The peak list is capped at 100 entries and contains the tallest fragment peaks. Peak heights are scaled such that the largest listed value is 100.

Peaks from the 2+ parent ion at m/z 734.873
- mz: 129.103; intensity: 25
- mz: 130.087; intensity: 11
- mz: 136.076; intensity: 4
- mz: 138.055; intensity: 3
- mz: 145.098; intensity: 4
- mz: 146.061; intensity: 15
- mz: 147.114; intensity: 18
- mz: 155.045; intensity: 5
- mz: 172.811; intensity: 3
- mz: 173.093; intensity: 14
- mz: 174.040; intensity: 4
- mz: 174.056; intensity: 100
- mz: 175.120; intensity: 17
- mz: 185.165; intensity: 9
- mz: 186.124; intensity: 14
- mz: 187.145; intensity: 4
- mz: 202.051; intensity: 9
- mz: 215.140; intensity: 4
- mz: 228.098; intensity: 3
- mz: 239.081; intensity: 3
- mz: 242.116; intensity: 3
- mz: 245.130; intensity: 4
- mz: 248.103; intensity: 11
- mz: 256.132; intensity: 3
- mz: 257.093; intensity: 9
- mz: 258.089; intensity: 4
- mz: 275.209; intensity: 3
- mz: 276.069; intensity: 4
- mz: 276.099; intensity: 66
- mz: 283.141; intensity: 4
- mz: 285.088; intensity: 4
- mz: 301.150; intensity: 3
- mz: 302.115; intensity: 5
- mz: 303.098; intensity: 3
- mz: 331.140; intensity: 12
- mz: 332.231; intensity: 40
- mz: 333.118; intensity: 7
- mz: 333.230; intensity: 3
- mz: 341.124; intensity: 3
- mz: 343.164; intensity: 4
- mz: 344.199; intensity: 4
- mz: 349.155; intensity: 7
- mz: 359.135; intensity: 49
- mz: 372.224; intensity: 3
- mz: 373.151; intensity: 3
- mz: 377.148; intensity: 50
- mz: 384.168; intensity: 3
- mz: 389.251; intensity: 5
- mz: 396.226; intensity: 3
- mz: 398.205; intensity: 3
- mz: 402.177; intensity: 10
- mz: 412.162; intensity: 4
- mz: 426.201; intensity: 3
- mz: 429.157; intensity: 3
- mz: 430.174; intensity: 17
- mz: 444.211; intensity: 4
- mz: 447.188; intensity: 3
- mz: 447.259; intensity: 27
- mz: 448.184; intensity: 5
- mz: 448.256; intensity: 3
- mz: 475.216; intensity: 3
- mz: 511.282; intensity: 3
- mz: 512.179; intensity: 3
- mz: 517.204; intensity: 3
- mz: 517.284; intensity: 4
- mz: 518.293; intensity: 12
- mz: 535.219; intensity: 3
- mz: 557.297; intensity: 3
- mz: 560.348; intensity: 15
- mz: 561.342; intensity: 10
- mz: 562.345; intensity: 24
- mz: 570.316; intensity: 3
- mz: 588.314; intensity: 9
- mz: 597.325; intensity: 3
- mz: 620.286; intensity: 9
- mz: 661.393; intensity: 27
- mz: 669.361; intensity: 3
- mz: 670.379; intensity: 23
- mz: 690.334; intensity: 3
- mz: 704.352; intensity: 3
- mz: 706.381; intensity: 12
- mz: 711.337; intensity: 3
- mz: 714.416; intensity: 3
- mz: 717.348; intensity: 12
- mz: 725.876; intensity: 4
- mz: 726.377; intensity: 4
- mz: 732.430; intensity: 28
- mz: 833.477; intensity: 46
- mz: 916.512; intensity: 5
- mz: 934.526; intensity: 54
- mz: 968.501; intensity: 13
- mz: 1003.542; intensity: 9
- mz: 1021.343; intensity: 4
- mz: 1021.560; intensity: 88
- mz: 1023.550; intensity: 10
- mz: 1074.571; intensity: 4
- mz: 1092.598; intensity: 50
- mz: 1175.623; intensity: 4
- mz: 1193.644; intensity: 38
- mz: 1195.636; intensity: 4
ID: GW(diox)TASTTATIDGKK (fairly high, 90%)
Mods: dioxidation on W2 | Calculated mass: 1467.7205 Da | Backbone bonds with an ion: 12 of 13 | Order taken from the database: G1-W2
Peak identities:
| m/z | ion |
|---|---|
| 147.11 | y1 +K |
| 275.21 | y2 +K |
| 332.23 | y3 +G |
| 447.26 | y4 +D |
| 560.35 | y5 +I |
| 661.39 | y6 +T |
| 732.43 | y7 +A |
| 833.48 | y8 +T |
| 934.53 | y9 +T |
| 1021.56 | y10 +S |
| 511.28 | y10++ |
| 1092.60 | y11 +A |
| 1193.64 | y12 +T |
| 597.33 | y12++ |
| 276.10 | b2 +GW(diox) |
| 377.15 | b3 +T |
| 448.18 | b4 +A |
| 535.22 | b5 +S |
| 129.10 | y1-H2O |
| 130.09 | y1-NH3 |
| 714.42 | y7-H2O |
| 916.51 | y9-H2O |
| 1003.54 | y10-H2O |
| 1175.62 | y12-H2O |
| 588.31 | y12-H2O++ |
| 258.09 | b2-H2O |
| 359.14 | b3-H2O |
| 430.17 | b4-H2O |
| 517.20 | b5-H2O |
| 248.10 | a2 |
| 349.16 | a3 |
| 145.10 | internal TA-CO |
| 173.09 | internal TA |
| 186.12 | internal GK |
| 187.15 | internal TI-CO |
| 215.14 | internal TI |
| 301.15 | internal DGK |

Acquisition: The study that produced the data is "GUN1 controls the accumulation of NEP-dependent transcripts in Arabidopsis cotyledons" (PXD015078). Taxon: Arabidopsis thaliana. Recorded for this sample: strain: Col-0; genotype: wild type; material: seedlings (cotyledons); treatment: lincomycin; time: 6 days after sowing; extract: soluble protein fraction. The peptides come from proteins digested with trypsin. Run on Q Exactive.